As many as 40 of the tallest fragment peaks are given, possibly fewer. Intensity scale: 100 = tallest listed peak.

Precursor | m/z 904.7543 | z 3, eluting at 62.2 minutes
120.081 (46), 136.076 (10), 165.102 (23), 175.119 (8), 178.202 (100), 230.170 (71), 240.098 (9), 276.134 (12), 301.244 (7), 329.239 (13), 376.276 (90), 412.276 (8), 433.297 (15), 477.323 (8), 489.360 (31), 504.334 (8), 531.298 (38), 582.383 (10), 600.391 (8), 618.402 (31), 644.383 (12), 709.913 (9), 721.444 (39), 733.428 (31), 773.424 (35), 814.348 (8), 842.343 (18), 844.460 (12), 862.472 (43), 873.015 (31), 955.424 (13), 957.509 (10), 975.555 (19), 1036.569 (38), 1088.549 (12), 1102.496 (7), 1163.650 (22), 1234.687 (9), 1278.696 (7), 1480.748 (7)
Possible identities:
1. FQQDDAHIFC[+57.0215]AM[+15.9949]EQIEDEIK[+229.1629] - 0.99
Chemical formula: C114[13C]4H179N28[15N]O40S2 | Mass error: +0.0 ppm | Explained intensity: 48% | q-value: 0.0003
Ions assigned:
120.081 46 immonium F
136.076 10 none
165.102 23 none
175.119 8 none
178.202 100 none
230.170 71 cleaved tag
240.098 9 none
276.134 12 b2
301.244 7 none
329.239 13 none
376.276 90 y1
412.276 8 none
433.297 15 none
477.323 8 none
489.360 31 y2
504.334 8 none
531.298 38 none
582.383 10 none
600.391 8 y3-H2O
618.402 31 y3
644.383 12 none
709.913 9 none
721.444 39 none
733.428 31 y4
773.424 35 none
814.348 8 a7
842.343 18 b7
844.460 12 y5-H2O
862.472 43 y5
873.015 31 none
955.424 13 b8
957.509 10 none
975.555 19 y6
1036.569 38 none
1088.549 12 none
1102.496 7 b9
1163.650 22 none
1234.687 9 none
1278.696 7 none
1480.748 7 none

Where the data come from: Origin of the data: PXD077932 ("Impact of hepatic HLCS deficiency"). The sample analysed here came from Mus musculus. Recorded for this sample: run type: fraction series; material: liver; genotype: Hlcs floxed; time: 24 h fasted; tmt mix: eGFP-injected control and iCre-injected Hlcs liver knockout; fraction: 6. The sample was digested using trypsin. Instrument: Orbitrap Fusion Lumos (fragmentation by HCD).